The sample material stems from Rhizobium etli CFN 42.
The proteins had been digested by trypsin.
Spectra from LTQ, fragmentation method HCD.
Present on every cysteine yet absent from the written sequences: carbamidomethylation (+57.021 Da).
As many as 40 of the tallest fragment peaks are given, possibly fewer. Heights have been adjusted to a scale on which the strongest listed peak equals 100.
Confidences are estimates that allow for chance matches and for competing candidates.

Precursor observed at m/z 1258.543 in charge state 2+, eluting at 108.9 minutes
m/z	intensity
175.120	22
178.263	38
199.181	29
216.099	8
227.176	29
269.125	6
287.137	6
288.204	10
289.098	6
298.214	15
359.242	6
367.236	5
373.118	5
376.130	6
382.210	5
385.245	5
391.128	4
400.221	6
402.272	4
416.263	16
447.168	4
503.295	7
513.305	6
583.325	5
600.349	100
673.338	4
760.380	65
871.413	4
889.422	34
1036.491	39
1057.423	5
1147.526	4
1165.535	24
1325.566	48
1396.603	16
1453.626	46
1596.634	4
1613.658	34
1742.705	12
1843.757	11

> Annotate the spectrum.
y1 = 175.120 | y2 = 288.204 | y3 = 359.242 | y4 = 416.263 | y5 = 503.295 | y6 = 600.349 | y7 = 760.380 | y8 = 889.422 | y9 = 1036.491 | y10 = 1165.535 | y11 = 1325.566 | y12 = 1396.603 | y13 = 1453.626 | y14 = 1613.658 | y15 = 1742.705 | y16 = 1843.757 | b2 = 227.176 | b3 = 298.214 | b4 = 385.245 | b5 = 513.305 | b6 = 673.338 | y6-NH3 = 583.325 | y8-H2O = 871.413 | y10-H2O = 1147.526 | y14-NH3 = 1596.634 | y18-H2O^2 = 1057.423 | b4-H2O = 367.236 | a2 = 199.181 | internal-SQ = 216.099 | internal-ASQ-H2O = 269.125 | internal-ASQ = 287.137 | internal-QC = 289.098 | internal-CTQ(deam)-H2O = 373.118 | internal-SQC = 376.130 | internal-CTQ(deam) = 391.128 | internal-IASQ = 400.221 | internal-ASQC = 447.168

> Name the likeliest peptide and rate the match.
IIASQCTQ(deam)CGACEFECPSGAIR, probability 0.99

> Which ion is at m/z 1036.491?
The peak at m/z 1036.491 is the ion y9, which here means the last 9 residues (FECPSGAIR), charge 1+.

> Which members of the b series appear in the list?
b2, b3, b4, b5 and b6.